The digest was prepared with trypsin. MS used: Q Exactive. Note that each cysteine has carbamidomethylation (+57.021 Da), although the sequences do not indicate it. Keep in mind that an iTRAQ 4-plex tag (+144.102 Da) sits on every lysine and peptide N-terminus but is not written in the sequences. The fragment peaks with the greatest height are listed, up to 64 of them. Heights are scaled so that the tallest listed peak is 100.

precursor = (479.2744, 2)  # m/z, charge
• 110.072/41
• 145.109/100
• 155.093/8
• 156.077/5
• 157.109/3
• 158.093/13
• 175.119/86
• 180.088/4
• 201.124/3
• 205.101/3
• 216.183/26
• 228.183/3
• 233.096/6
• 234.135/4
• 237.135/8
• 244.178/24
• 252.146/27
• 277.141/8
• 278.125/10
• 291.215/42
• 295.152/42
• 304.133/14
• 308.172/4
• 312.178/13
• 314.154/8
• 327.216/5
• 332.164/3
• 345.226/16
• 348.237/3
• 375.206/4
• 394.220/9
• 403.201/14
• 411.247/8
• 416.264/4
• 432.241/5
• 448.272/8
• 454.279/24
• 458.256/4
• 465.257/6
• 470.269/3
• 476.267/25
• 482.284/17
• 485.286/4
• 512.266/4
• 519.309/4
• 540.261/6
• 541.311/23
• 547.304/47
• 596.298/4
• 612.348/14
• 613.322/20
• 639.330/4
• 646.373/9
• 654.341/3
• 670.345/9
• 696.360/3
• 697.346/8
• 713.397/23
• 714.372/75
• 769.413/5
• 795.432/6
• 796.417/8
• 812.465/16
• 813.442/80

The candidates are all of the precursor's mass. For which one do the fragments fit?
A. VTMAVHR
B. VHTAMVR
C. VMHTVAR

Final answer: A, VTMAVHR.

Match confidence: very strong
Assignments: 110.072 is imm(H), 145.109 is whole tag, 157.109 is y1-H2O, 158.093 is y1-NH3, 175.119 is y1, 205.101 is internal-TM-CO, 216.183 is a1, 233.096 is internal-TM, 237.135 is internal-VH, 244.178 is b1, 295.152 is y2-NH3, 304.133 is internal-TMA, 308.172 is internal-AVH, 312.178 is y2, 327.216 is b2-H2O, 345.226 is b2, 394.220 is y3-NH3, 403.201 is internal-TMAV, 411.247 is y3, 448.272 is a3, 458.256 is b3-H2O, 465.257 is y4-NH3, 470.269 is parent-H2O(2+), 476.267 is b3, 482.284 is y4, 519.309 is a4, 547.304 is b4, 596.298 is y5-NH3, 613.322 is y5, 646.373 is b5, 696.360 is y6-H2O, 697.346 is y6-NH3, 714.372 is y6